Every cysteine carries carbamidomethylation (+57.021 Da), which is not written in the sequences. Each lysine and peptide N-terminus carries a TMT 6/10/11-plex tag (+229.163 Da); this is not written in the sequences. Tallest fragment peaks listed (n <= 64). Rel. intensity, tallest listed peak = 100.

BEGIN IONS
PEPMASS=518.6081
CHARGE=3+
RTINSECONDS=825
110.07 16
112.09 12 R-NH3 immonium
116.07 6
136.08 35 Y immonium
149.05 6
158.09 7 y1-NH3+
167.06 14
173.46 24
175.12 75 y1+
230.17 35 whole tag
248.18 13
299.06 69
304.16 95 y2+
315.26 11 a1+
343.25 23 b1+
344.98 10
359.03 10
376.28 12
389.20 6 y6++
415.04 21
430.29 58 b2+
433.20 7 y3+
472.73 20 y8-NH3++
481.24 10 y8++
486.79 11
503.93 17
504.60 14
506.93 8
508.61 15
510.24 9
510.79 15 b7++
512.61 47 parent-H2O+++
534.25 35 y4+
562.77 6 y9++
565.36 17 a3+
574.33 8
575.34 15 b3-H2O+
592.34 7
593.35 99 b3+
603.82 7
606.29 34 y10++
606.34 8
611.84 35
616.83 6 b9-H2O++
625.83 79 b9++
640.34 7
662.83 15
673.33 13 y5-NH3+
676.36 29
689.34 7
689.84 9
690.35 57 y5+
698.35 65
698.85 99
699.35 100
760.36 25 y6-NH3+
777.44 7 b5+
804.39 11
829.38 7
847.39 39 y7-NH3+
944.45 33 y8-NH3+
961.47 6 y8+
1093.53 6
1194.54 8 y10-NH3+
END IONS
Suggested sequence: ISYPSSRTEER
P(correct): 99%
PTMs: only the fixed ones
Formula: C63[13C]4H109N18[15N]O23
Calculated mass: 1552.8048 Da
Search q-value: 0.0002
Protein: Semenogelin-2 (SEMG2, Q02383)
Residues: 286-296
Species: Homo sapiens
Precursor neutral mass: 1552.802 Da
Order not fixed by the main ion series: P4-S5

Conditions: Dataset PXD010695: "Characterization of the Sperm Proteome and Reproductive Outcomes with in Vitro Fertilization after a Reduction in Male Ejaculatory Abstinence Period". This one is from Homo sapiens. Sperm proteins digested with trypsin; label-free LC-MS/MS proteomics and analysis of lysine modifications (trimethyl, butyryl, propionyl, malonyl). Sample conditions: material: sperm from semen; clinical group: normal. The peptides come from proteins digested with trypsin. Acquisition details: instrument Orbitrap Fusion, fragmentation HCD.